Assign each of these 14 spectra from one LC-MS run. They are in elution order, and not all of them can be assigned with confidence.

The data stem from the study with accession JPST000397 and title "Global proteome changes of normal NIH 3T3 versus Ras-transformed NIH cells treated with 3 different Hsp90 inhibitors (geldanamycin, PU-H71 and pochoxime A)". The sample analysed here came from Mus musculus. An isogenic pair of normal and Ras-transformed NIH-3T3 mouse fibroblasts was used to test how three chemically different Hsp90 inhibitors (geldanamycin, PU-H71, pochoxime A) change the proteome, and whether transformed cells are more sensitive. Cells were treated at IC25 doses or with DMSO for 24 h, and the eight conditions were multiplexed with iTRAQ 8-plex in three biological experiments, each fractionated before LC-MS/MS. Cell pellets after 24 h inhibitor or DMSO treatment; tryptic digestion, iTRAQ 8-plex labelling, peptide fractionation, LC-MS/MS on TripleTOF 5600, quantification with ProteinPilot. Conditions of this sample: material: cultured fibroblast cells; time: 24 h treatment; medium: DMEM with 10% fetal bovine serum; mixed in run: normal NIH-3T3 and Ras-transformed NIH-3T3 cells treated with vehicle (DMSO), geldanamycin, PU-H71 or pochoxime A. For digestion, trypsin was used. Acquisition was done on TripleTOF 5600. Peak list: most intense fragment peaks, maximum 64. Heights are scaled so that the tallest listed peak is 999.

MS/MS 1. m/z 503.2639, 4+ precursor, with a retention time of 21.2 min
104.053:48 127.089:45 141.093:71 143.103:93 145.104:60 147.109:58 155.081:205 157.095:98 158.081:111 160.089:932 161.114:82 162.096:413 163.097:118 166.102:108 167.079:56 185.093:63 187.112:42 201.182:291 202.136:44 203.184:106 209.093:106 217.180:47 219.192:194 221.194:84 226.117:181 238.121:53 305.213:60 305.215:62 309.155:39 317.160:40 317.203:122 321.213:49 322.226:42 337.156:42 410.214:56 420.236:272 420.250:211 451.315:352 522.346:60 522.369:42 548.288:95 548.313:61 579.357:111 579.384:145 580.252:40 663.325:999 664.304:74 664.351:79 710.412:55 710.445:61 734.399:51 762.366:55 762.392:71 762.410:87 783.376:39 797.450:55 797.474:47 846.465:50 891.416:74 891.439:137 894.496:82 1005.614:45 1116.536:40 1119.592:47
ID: (itraq8)-DQDVEPGAPSMGAK(itraq8) (confident)
What each peak is:
104.053 48 immonium M
127.089 45 none
141.093 71 none
143.103 93 none
145.104 60 none
147.109 58 none
155.081 205 none
157.095 98 none
158.081 111 none
160.089 932 none
161.114 82 none
162.096 413 none
163.097 118 none
166.102 108 none
167.079 56 none
185.093 63 none
187.112 42 none
201.182 291 none
202.136 44 none
203.184 106 none
209.093 106 none
217.180 47 none
219.192 194 none
221.194 84 none
226.117 181 int. PGA
238.121 53 none
305.213 60 whole tag
305.215 62 none
309.155 39 none
317.160 40 none
317.203 122 none
321.213 49 none
322.226 42 none
337.156 42 none
410.214 56 none
420.236 272 b1
420.250 211 none
451.315 352 y1
522.346 60 y2
522.369 42 none
548.288 95 b2
548.313 61 none
579.357 111 none
579.384 145 y3
580.252 40 none
663.325 999 b3
664.304 74 none
664.351 79 none
710.412 55 y4
710.445 61 none
734.399 51 none
762.366 55 none
762.392 71 b4
762.410 87 none
783.376 39 none
797.450 55 y5
797.474 47 none
846.465 50 none
891.416 74 none
891.439 137 b5
894.496 82 y6
1005.614 45 none
1116.536 40 b8
1119.592 47 y9

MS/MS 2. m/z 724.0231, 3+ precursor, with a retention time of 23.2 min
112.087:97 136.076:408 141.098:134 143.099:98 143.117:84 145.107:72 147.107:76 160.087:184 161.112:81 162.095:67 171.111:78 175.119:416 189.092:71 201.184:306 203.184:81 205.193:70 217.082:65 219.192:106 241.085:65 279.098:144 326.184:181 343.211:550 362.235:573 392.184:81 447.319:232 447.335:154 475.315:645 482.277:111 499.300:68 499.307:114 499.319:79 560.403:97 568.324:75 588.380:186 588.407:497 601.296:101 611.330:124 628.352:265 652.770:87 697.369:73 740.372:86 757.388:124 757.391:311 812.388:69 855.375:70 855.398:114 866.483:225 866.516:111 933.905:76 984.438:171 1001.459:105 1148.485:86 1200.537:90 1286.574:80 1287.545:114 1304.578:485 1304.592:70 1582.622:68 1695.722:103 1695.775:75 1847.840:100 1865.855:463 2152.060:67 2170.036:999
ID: (itraq8)-GLLYDSSEEDEERPAR (confident)
What each peak is:
112.087 97 immonium R-NH3
136.076 408 immonium Y
141.098 134 none
143.099 98 none
143.117 84 none
145.107 72 none
147.107 76 none
160.087 184 none
161.112 81 none
162.095 67 none
171.111 78 none
175.119 416 y1
189.092 71 none
201.184 306 none
203.184 81 none
205.193 70 none
217.082 65 int. SE
219.192 106 none
241.085 65 none
279.098 144 int. YD
326.184 181 y3-NH3
343.211 550 y3
362.235 573 b1
392.184 81 none
447.319 232 a2
447.335 154 none
475.315 645 b2
482.277 111 y4-NH3
499.300 68 none
499.307 114 y4
499.319 79 none
560.403 97 a3
568.324 75 none
588.380 186 none
588.407 497 b3
601.296 101 none
611.330 124 y5-NH3
628.352 265 y5
652.770 87 none
697.369 73 none
740.372 86 y6-NH3
757.388 124 none
757.391 311 y6
812.388 69 none
855.375 70 none
855.398 114 y7-NH3
866.483 225 b5
866.516 111 none
933.905 76 none
984.438 171 y8-NH3
1001.459 105 y8
1148.485 86 none
1200.537 90 none
1286.574 80 y11-H2O
1287.545 114 y11-NH3
1304.578 485 y11
1304.592 70 none
1582.622 68 none
1695.722 103 y14
1695.775 75 none
1847.840 100 none
1865.855 463 none
2152.060 67 none
2170.036 999 precursor

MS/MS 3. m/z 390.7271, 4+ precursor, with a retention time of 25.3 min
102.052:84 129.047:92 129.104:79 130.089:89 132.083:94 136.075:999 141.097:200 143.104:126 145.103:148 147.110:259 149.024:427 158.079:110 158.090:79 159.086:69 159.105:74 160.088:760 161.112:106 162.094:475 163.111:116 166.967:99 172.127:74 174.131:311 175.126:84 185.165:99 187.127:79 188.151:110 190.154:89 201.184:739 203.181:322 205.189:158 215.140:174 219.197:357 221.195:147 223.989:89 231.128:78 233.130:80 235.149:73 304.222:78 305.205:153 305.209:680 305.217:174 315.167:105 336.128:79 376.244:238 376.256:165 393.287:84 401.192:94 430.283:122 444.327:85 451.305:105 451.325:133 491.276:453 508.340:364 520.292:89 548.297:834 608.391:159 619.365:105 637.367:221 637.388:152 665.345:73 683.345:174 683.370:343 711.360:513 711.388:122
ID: (itraq8)-ADGYVLEGK(itraq8) (confident)
What each peak is:
102.052 84 none
129.047 92 none
129.104 79 none
130.089 89 none
132.083 94 none
136.075 999 immonium Y
141.097 200 none
143.104 126 none
145.103 148 none
147.110 259 none
149.024 427 none
158.079 110 none
158.090 79 none
159.086 69 none
159.105 74 none
160.088 760 none
161.112 106 none
162.094 475 none
163.111 116 none
166.967 99 none
172.127 74 none
174.131 311 none
175.126 84 none
185.165 99 none
187.127 79 none
188.151 110 none
190.154 89 none
201.184 739 none
203.181 322 none
205.189 158 none
215.140 174 none
219.197 357 none
221.195 147 none
223.989 89 none
231.128 78 none
233.130 80 none
235.149 73 none
304.222 78 none
305.205 153 none
305.209 680 none
305.217 174 none
315.167 105 none
336.128 79 none
376.244 238 b1
376.256 165 none
393.287 84 none
401.192 94 none
430.283 122 none
444.327 85 none
451.305 105 none
451.325 133 none
491.276 453 b2
508.340 364 y2
520.292 89 none
548.297 834 b3
608.391 159 none
619.365 105 y3-H2O
637.367 221 none
637.388 152 y3
665.345 73 none
683.345 174 none
683.370 343 a4
711.360 513 b4
711.388 122 none

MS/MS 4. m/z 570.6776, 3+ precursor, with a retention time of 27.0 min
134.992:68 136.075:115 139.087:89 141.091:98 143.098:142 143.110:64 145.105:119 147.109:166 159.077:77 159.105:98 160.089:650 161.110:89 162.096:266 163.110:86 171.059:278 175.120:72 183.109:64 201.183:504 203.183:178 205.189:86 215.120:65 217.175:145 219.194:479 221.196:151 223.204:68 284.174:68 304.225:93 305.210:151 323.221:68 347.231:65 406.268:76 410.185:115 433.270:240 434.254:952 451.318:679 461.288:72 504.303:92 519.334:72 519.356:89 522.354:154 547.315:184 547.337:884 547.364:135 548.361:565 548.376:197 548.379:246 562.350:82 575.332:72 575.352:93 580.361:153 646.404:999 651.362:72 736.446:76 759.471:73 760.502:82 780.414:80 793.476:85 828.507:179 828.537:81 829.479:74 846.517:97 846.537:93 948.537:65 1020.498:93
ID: (itraq8)-EIVLSAGSTPK(itraq8) (confident)
What each peak is:
134.992 68 none
136.075 115 none
139.087 89 none
141.091 98 none
143.098 142 none
143.110 64 none
145.105 119 none
147.109 166 none
159.077 77 none
159.105 98 none
160.089 650 none
161.110 89 none
162.096 266 none
163.110 86 none
171.059 278 none
175.120 72 none
183.109 64 none
201.183 504 none
203.183 178 none
205.189 86 none
215.120 65 none
217.175 145 none
219.194 479 none
221.196 151 none
223.204 68 none
284.174 68 none
304.225 93 none
305.210 151 whole tag
323.221 68 none
347.231 65 none
406.268 76 a1
410.185 115 none
433.270 240 none
434.254 952 b1
451.318 679 y1
461.288 72 none
504.303 92 none
519.334 72 none
519.356 89 none
522.354 154 none
547.315 184 none
547.337 884 b2
547.364 135 none
548.361 565 none
548.376 197 y2
548.379 246 none
562.350 82 none
575.332 72 none
575.352 93 none
580.361 153 none
646.404 999 b3
651.362 72 none
736.446 76 y4
759.471 73 none
760.502 82 none
780.414 80 none
793.476 85 y5
828.507 179 b5-H2O
828.537 81 none
829.479 74 none
846.517 97 b5
846.537 93 none
948.537 65 none
1020.498 93 none

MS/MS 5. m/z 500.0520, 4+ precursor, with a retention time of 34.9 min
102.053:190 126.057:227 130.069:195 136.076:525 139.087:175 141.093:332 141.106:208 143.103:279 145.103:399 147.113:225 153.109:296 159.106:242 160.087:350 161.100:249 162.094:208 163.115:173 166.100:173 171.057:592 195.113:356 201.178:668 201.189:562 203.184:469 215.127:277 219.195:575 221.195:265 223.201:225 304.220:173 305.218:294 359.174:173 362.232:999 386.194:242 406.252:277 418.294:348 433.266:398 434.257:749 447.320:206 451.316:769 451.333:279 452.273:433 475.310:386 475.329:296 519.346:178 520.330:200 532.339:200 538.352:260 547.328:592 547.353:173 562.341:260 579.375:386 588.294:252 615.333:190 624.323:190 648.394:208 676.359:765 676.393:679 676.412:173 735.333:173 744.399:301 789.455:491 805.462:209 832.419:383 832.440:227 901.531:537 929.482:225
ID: (itraq8)-ELELLPPPPQQK(itraq8) (confident)
What each peak is:
102.053 190 immonium E
126.057 227 none
130.069 195 none
136.076 525 none
139.087 175 none
141.093 332 none
141.106 208 none
143.103 279 none
145.103 399 none
147.113 225 none
153.109 296 none
159.106 242 none
160.087 350 none
161.100 249 none
162.094 208 none
163.115 173 none
166.100 173 none
171.057 592 none
195.113 356 none
201.178 668 none
201.189 562 none
203.184 469 none
215.127 277 none
219.195 575 none
221.195 265 none
223.201 225 none
304.220 173 none
305.218 294 none
359.174 173 none
362.232 999 none
386.194 242 none
406.252 277 none
418.294 348 none
433.266 398 none
434.257 749 b1
447.320 206 none
451.316 769 y1
451.333 279 none
452.273 433 none
475.310 386 none
475.329 296 none
519.346 178 a2
520.330 200 none
532.339 200 none
538.352 260 none
547.328 592 b2
547.353 173 none
562.341 260 y2-NH3
579.375 386 y2
588.294 252 none
615.333 190 none
624.323 190 none
648.394 208 a3
676.359 765 none
676.393 679 b3
676.412 173 none
735.333 173 none
744.399 301 none
789.455 491 b4
805.462 209 none
832.419 383 none
832.440 227 none
901.531 537 y5
929.482 225 none

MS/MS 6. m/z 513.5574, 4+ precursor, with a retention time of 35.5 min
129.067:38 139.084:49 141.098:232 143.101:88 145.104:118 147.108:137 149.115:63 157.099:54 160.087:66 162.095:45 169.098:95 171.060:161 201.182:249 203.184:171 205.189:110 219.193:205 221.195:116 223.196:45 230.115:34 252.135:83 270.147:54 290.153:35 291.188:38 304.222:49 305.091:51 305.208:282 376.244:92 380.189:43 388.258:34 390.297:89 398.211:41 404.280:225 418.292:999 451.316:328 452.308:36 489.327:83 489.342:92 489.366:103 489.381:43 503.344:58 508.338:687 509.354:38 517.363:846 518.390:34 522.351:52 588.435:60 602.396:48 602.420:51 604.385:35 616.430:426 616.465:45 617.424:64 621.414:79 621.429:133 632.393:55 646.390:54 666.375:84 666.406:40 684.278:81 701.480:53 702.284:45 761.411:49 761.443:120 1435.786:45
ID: (itraq8)-LVVPATQC(cam)GSLIGK(itraq8) (probable)
What each peak is:
129.067 38 none
139.084 49 none
141.098 232 none
143.101 88 none
145.104 118 none
147.108 137 none
149.115 63 none
157.099 54 none
160.087 66 none
162.095 45 none
169.098 95 int. PA
171.060 161 none
201.182 249 none
203.184 171 none
205.189 110 none
219.193 205 none
221.195 116 none
223.196 45 none
230.115 34 none
252.135 83 none
270.147 54 none
290.153 35 none
291.188 38 none
304.222 49 none
305.091 51 int. C(cam)GS
305.208 282 none
376.244 92 none
380.189 43 none
388.258 34 none
390.297 89 a1
398.211 41 none
404.280 225 none
418.292 999 b1
451.316 328 y1
452.308 36 none
489.327 83 none
489.342 92 none
489.366 103 a2
489.381 43 none
503.344 58 none
508.338 687 y2
509.354 38 none
517.363 846 b2
518.390 34 none
522.351 52 none
588.435 60 a3
602.396 48 none
602.420 51 none
604.385 35 none
616.430 426 b3
616.465 45 none
617.424 64 none
621.414 79 none
621.429 133 none
632.393 55 none
646.390 54 none
666.375 84 none
666.406 40 none
684.278 81 none
701.480 53 none
702.284 45 none
761.411 49 none
761.443 120 none
1435.786 45 y11

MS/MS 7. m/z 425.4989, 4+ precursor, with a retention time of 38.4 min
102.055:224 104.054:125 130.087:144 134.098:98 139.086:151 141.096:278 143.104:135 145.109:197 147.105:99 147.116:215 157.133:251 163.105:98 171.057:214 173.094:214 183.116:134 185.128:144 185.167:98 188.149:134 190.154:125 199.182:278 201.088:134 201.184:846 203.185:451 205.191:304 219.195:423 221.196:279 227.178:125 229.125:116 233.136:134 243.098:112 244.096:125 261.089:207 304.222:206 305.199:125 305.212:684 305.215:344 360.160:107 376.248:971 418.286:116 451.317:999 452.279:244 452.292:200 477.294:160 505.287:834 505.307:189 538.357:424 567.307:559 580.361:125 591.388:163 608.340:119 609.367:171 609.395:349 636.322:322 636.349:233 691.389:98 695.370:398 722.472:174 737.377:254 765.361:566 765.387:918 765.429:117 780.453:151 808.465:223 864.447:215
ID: (itraq8)-AEMEVLLASK(itraq8) (confident)
What each peak is:
102.055 224 immonium E
104.054 125 immonium M
130.087 144 none
134.098 98 none
139.086 151 none
141.096 278 none
143.104 135 none
145.109 197 none
147.105 99 none
147.116 215 none
157.133 251 none
163.105 98 none
171.057 214 none
173.094 214 none
183.116 134 none
185.128 144 none
185.167 98 none
188.149 134 none
190.154 125 none
199.182 278 none
201.088 134 none
201.184 846 none
203.185 451 none
205.191 304 none
219.195 423 none
221.196 279 none
227.178 125 none
229.125 116 none
233.136 134 none
243.098 112 none
244.096 125 none
261.089 207 none
304.222 206 none
305.199 125 y3²⁺
305.212 684 none
305.215 344 whole tag
360.160 107 int. MEV
376.248 971 b1
418.286 116 y5²⁺
451.317 999 y1
452.279 244 none
452.292 200 none
477.294 160 a2
505.287 834 b2
505.307 189 none
538.357 424 y2
567.307 559 none
580.361 125 none
591.388 163 y3-H2O
608.340 119 a3
609.367 171 none
609.395 349 y3
636.322 322 b3
636.349 233 none
691.389 98 none
695.370 398 none
722.472 174 y4
737.377 254 none
765.361 566 none
765.387 918 b4
765.429 117 none
780.453 151 none
808.465 223 none
864.447 215 b5

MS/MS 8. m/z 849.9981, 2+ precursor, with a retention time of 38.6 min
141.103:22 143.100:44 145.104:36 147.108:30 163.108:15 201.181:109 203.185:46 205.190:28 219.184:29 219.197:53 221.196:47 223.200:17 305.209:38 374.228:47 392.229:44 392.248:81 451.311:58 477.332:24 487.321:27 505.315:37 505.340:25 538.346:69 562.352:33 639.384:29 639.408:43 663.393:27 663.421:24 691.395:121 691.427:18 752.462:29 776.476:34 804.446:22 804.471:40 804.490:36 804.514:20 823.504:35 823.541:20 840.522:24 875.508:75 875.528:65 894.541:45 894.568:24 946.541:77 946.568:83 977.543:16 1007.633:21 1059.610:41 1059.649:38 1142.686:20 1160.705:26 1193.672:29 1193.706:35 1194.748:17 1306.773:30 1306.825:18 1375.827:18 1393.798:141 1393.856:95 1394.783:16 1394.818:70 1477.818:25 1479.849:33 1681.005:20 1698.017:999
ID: (itraq8)-SLGEALSVDAK(itraq8) selected as M+1 (likely)
What each peak is:
141.103 22 none
143.100 44 none
145.104 36 none
147.108 30 none
163.108 15 none
201.181 109 none
203.185 46 none
205.190 28 none
219.184 29 none
219.197 53 none
221.196 47 none
223.200 17 none
305.209 38 none
374.228 47 none
392.229 44 none
392.248 81 b1
451.311 58 y1
477.332 24 a2
487.321 27 b2-H2O
505.315 37 none
505.340 25 none
538.346 69 none
562.352 33 b3
639.384 29 none
639.408 43 none
663.393 27 none
663.421 24 none
691.395 121 b4
691.427 18 none
752.462 29 none
776.476 34 none
804.446 22 none
804.471 40 none
804.490 36 none
804.514 20 none
823.504 35 none
823.541 20 none
840.522 24 none
875.508 75 b6
875.528 65 none
894.541 45 none
894.568 24 none
946.541 77 none
946.568 83 none
977.543 16 none
1007.633 21 none
1059.610 41 none
1059.649 38 none
1142.686 20 none
1160.705 26 none
1193.672 29 y9
1193.706 35 none
1194.748 17 none
1306.773 30 y10
1306.825 18 none
1375.827 18 none
1393.798 141 none
1393.856 95 none
1394.783 16 none
1394.818 70 none
1477.818 25 none
1479.849 33 none
1681.005 20 none
1698.017 999 none

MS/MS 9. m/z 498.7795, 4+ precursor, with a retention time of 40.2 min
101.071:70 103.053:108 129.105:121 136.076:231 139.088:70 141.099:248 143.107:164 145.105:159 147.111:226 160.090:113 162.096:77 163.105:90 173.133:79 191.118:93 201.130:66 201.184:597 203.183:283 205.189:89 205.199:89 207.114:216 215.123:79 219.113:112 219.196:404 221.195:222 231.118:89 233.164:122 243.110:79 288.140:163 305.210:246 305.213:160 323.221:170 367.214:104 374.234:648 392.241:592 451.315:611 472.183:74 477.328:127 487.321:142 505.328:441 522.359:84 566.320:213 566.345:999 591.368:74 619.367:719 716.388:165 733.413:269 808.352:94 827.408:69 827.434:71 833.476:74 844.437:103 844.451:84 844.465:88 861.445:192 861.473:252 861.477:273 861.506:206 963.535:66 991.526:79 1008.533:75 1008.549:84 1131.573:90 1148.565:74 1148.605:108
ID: (itraq8)-SLNNQFASFIDK(itraq8) (confident)
What each peak is:
101.071 70 immonium Q
103.053 108 none
129.105 121 none
136.076 231 none
139.088 70 none
141.099 248 none
143.107 164 none
145.105 159 none
147.111 226 none
160.090 113 none
162.096 77 none
163.105 90 none
173.133 79 none
191.118 93 int. FA-CO
201.130 66 none
201.184 597 none
203.183 283 none
205.189 89 none
205.199 89 none
207.114 216 none
215.123 79 none
219.113 112 int. FA
219.196 404 none
221.195 222 none
231.118 89 none
233.164 122 none
243.110 79 int. NQ
288.140 163 none
305.210 246 none
305.213 160 whole tag
323.221 170 none
367.214 104 none
374.234 648 none
392.241 592 b1
451.315 611 y1
472.183 74 none
477.328 127 a2
487.321 142 b2-H2O
505.328 441 b2
522.359 84 none
566.320 213 y7²⁺
566.345 999 y2
591.368 74 a3
619.367 719 b3
716.388 165 b4-NH3
733.413 269 b4
808.352 94 none
827.408 69 none
827.434 71 none
833.476 74 a5
844.437 103 none
844.451 84 b5-NH3
844.465 88 none
861.445 192 none
861.473 252 b5
861.477 273 none
861.506 206 none
963.535 66 none
991.526 79 b6-NH3
1008.533 75 none
1008.549 84 b6
1131.573 90 none
1148.565 74 none
1148.605 108 b8-H2O

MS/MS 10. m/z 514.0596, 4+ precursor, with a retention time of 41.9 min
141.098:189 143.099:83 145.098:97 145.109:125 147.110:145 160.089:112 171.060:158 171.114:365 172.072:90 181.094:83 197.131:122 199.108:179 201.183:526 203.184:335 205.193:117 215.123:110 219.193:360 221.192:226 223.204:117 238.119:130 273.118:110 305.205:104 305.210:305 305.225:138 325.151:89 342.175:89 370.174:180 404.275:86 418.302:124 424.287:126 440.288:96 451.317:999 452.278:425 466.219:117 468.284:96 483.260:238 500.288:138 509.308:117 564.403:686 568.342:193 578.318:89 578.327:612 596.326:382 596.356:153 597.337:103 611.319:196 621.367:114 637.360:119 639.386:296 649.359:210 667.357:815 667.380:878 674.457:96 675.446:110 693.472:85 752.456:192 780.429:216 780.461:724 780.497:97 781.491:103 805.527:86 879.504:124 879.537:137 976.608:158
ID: (itraq8)-FGSALVPTGNLQLK(itraq8) (confident)
What each peak is:
141.098 189 none
143.099 83 none
145.098 97 none
145.109 125 none
147.110 145 none
160.089 112 none
171.060 158 none
171.114 365 int. PT-CO
172.072 90 int. GN
181.094 83 none
197.131 122 none
199.108 179 int. PT
201.183 526 none
203.184 335 none
205.193 117 none
215.123 110 none
219.193 360 none
221.192 226 none
223.204 117 none
238.119 130 none
273.118 110 int. TGN
305.205 104 none
305.210 305 none
305.225 138 none
325.151 89 none
342.175 89 none
370.174 180 int. PTGN
404.275 86 none
418.302 124 none
424.287 126 a1
440.288 96 none
451.317 999 y1
452.278 425 b1
466.219 117 none
468.284 96 none
483.260 238 none
500.288 138 none
509.308 117 b2
564.403 686 y2
568.342 193 a3
578.318 89 none
578.327 612 b3-H2O
596.326 382 b3
596.356 153 none
597.337 103 none
611.319 196 int. PTGNLQ
621.367 114 none
637.360 119 none
639.386 296 none
649.359 210 b4-H2O
667.357 815 none
667.380 878 b4
674.457 96 none
675.446 110 y3-NH3
693.472 85 none
752.456 192 a5
780.429 216 none
780.461 724 b5
780.497 97 none
781.491 103 none
805.527 86 none
879.504 124 none
879.537 137 b6
976.608 158 y6

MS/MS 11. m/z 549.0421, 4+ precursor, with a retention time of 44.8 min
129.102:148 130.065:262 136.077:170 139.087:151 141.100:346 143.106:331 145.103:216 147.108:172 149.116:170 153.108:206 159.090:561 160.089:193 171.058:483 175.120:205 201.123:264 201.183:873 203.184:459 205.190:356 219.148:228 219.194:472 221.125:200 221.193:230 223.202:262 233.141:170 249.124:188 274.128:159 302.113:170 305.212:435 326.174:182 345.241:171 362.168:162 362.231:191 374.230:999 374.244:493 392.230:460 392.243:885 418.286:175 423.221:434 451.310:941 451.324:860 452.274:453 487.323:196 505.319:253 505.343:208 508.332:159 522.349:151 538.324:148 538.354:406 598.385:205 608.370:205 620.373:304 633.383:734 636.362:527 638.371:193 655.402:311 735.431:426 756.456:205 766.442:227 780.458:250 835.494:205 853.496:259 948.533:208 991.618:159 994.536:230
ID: (itraq8)-SIQFVDWC(cam)PTGFK(itraq8) (confident)
What each peak is:
129.102 148 none
130.065 262 none
136.077 170 none
139.087 151 none
141.100 346 none
143.106 331 none
145.103 216 none
147.108 172 none
149.116 170 none
153.108 206 none
159.090 561 immonium W
160.089 193 none
171.058 483 none
175.120 205 none
201.123 264 none
201.183 873 none
203.184 459 none
205.190 356 none
219.148 228 none
219.194 472 none
221.125 200 none
221.193 230 none
223.202 262 none
233.141 170 none
249.124 188 none
274.128 159 none
302.113 170 none
305.212 435 whole tag
326.174 182 none
345.241 171 none
362.168 162 int. FVD
362.231 191 none
374.230 999 none
374.244 493 none
392.230 460 none
392.243 885 b1
418.286 175 none
423.221 434 none
451.310 941 none
451.324 860 y1
452.274 453 none
487.323 196 b2-H2O
505.319 253 b2
505.343 208 none
508.332 159 none
522.349 151 none
538.324 148 none
538.354 406 none
598.385 205 y2
608.370 205 none
620.373 304 none
633.383 734 b3
636.362 527 none
638.371 193 y3-NH3
655.402 311 y3
735.431 426 none
756.456 205 y4
766.442 227 none
780.458 250 b4
835.494 205 y5-H2O
853.496 259 y5
948.533 208 none
991.618 159 none
994.536 230 b6

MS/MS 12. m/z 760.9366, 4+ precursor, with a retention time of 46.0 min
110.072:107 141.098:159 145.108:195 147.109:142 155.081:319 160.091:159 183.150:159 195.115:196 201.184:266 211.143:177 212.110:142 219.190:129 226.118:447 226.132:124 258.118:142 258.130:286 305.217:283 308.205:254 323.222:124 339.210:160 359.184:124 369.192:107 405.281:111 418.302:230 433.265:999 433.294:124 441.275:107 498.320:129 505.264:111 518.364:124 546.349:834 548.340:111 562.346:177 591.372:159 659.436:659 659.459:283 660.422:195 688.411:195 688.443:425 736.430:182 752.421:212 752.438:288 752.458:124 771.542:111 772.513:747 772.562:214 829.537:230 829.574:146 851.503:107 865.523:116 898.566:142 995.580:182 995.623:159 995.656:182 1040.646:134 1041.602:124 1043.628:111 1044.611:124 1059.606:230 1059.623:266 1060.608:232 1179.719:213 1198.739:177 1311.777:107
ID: (itraq8)-QILLGPNTGLSGGMPGALPPLPGK(itraq8)M(ox) (probable)
What each peak is:
110.072 107 none
141.098 159 none
145.108 195 none
147.109 142 none
155.081 319 none
160.091 159 none
183.150 159 none
195.115 196 none
201.184 266 none
211.143 177 none
212.110 142 none
219.190 129 none
226.118 447 int. PGA
226.132 124 none
258.118 142 none
258.130 286 none
305.217 283 none
308.205 254 none
323.222 124 none
339.210 160 none
359.184 124 none
369.192 107 none
405.281 111 a1
418.302 230 none
433.265 999 b1
433.294 124 none
441.275 107 none
498.320 129 none
505.264 111 none
518.364 124 a2
546.349 834 b2
548.340 111 none
562.346 177 none
591.372 159 y3-CH4SO
659.436 659 b3
659.459 283 none
660.422 195 none
688.411 195 none
688.443 425 none
736.430 182 none
752.421 212 y4
752.438 288 none
752.458 124 none
771.542 111 none
772.513 747 b4
772.562 214 none
829.537 230 b5
829.574 146 none
851.503 107 none
865.523 116 y5
898.566 142 none
995.580 182 none
995.623 159 none
995.656 182 none
1040.646 134 b7
1041.602 124 none
1043.628 111 none
1044.611 124 none
1059.606 230 none
1059.623 266 y7
1060.608 232 none
1179.719 213 none
1198.739 177 none
1311.777 107 b10

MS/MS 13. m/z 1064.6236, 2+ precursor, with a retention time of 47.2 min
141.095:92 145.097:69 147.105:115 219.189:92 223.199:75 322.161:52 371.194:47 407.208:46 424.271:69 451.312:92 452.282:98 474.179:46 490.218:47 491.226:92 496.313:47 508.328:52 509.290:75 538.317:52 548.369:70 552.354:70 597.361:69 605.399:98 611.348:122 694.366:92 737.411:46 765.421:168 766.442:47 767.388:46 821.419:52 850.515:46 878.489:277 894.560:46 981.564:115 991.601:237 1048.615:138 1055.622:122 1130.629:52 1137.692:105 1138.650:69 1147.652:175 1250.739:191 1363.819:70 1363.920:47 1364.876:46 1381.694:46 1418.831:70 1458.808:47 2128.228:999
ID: (itraq8)-FGANAILGVSLAVC(cam)K(itraq8) (probable)
What each peak is:
141.095 92 none
145.097 69 none
147.105 115 none
219.189 92 none
223.199 75 none
322.161 52 none
371.194 47 none
407.208 46 none
424.271 69 none
451.312 92 y1
452.282 98 b1
474.179 46 none
490.218 47 none
491.226 92 none
496.313 47 none
508.328 52 none
509.290 75 none
538.317 52 none
548.369 70 none
552.354 70 a3
597.361 69 none
605.399 98 none
611.348 122 y2
694.366 92 none
737.411 46 none
765.421 168 b5
766.442 47 y12-NH3²⁺
767.388 46 none
821.419 52 none
850.515 46 none
878.489 277 b6
894.560 46 none
981.564 115 y6
991.601 237 b7
1048.615 138 b8
1055.622 122 precursor-H2O²⁺
1130.629 52 b9-NH3
1137.692 105 none
1138.650 69 none
1147.652 175 none
1250.739 191 y9
1363.819 70 y10
1363.920 47 none
1364.876 46 none
1381.694 46 none
1418.831 70 b12
1458.808 47 none
2128.228 999 precursor

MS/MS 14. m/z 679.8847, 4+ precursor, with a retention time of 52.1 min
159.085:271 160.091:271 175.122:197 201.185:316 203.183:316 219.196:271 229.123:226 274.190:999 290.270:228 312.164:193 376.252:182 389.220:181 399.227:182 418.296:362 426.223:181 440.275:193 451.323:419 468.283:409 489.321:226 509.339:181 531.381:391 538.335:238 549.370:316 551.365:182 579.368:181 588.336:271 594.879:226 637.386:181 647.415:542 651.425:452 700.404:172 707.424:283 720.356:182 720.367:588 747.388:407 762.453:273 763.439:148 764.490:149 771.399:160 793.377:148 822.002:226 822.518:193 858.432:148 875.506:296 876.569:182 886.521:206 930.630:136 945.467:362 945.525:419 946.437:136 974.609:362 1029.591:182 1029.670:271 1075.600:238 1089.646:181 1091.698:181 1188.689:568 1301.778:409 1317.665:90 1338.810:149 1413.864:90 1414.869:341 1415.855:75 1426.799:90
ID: (itraq8)-ALFARPDLLLLDEPTNMLDVR (confident)
What each peak is:
159.085 271 none
160.091 271 none
175.122 197 y1
201.185 316 none
203.183 316 none
219.196 271 none
229.123 226 none
274.190 999 y2
290.270 228 none
312.164 193 none
376.252 182 b1
389.220 181 y3
399.227 182 none
418.296 362 none
426.223 181 none
440.275 193 none
451.323 419 none
468.283 409 none
489.321 226 none
509.339 181 none
531.381 391 none
538.335 238 none
549.370 316 none
551.365 182 none
579.368 181 none
588.336 271 none
594.879 226 none
637.386 181 none
647.415 542 none
651.425 452 none
700.404 172 none
707.424 283 none
720.356 182 none
720.367 588 none
747.388 407 y6
762.453 273 none
763.439 148 none
764.490 149 b11²⁺
771.399 160 none
793.377 148 none
822.002 226 b12²⁺
822.518 193 none
858.432 148 none
875.506 296 none
876.569 182 none
886.521 206 b13²⁺
930.630 136 none
945.467 362 y8
945.525 419 none
946.437 136 none
974.609 362 none
1029.591 182 none
1029.670 271 none
1075.600 238 b7
1089.646 181 none
1091.698 181 none
1188.689 568 b8
1301.778 409 b9
1317.665 90 none
1338.810 149 none
1413.864 90 none
1414.869 341 b10
1415.855 75 none
1426.799 90 none